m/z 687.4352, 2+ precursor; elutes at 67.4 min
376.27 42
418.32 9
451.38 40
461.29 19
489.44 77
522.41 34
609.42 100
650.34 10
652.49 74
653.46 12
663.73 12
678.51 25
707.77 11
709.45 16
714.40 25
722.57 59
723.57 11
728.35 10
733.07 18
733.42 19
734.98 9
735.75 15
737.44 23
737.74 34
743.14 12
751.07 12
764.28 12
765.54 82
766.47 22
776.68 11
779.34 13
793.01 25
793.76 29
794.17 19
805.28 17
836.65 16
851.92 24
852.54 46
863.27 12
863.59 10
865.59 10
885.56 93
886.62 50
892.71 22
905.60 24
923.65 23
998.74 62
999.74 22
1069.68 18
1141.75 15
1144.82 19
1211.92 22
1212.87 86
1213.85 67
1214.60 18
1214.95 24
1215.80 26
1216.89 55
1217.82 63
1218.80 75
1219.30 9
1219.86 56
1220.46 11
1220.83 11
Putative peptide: (+304.21)-AIYLSAK(+304.21) - high
Calculated monoisotopic mass: 1372.8575 Da
Error: -1.2 ppm
Observed mass: 1372.856 Da
Cleavage: one end was not made by the enzyme
Stretches of unproven order: none
Ions assigned: b1 (376.27), y1 (451.38), b2 (489.44), y2 (522.41), y3 (609.42), b3 (652.49), b3 iso1 (653.46), p-18^2+ (678.51), y4 (722.57), y4 iso1 (723.57), b4 (765.54), b4 iso1 (766.47), b5 (852.54), y5 (885.56), y5 iso1 (886.62), b6-18 (905.60), b6 (923.65), y6 (998.74), y6 iso1 (999.74)

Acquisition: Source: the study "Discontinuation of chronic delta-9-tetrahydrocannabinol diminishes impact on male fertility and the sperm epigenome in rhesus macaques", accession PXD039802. The biological source of the sample is Macaca mulatta. Sample details: run type: fraction series; material: seminal fluid; mixed conditions: pre-THC, moderate THC, heavy THC and post-discontinuation samples plus pooled reference. The protease here was trypsin. The instrument in this experiment was Orbitrap Fusion. Fragments were measured at unit resolution, so match them within 0.5 m/z.